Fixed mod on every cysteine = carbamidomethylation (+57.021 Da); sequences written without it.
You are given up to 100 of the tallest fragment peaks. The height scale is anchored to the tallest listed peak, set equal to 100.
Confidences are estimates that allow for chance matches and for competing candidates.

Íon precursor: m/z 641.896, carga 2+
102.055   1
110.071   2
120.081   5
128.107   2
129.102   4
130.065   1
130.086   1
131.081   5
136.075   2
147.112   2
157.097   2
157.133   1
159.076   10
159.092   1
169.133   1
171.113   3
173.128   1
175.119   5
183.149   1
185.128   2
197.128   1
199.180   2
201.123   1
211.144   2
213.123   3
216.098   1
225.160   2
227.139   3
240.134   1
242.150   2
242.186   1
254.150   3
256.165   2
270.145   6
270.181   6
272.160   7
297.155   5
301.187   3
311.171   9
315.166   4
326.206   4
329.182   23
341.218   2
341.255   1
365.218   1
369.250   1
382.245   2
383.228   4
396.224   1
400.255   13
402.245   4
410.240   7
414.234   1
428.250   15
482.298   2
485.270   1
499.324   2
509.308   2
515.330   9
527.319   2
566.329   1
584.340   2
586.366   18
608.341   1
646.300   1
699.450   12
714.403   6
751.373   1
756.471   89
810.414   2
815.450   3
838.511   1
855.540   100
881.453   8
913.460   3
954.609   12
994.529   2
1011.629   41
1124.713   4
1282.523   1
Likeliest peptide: TVQAIALVLAQR, probability 0.90
Molecular formula: C57H103N17O16
Share of listed intensity explained: 17%
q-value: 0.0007
Observed mass: 1281.777 Da
Order not shown by the fragments: T1-V2, A4-A6, V8-Q11
Interpreted peaks:
173.128 → a2
175.119 → y1
201.123 → b2
301.187 → a3
311.171 → b3-H2O
329.182 → b3
566.329 → b6-H2O
584.340 → b6
586.366 → y5
699.450 → y6
954.609 → y9

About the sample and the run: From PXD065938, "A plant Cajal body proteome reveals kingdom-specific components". Source organism: Nicotiana benthamiana. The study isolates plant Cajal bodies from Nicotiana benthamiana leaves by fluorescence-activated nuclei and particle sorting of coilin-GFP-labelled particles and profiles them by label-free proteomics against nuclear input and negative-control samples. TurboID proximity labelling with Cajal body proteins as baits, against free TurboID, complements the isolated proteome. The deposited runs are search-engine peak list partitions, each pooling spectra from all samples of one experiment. Conditions of this sample: material: leaf nuclear fractions and isolated Cajal bodies; extract: fluorescence-activated sorted nuclei and particles, crosslink reversed; method: label-free, Orbitrap Exploris 480, top20 HCD; pooled peak list. The proteins had been digested by trypsin. Peaks come from MaxQuant's processed lists, in which most multiply charged fragments are given as 1+.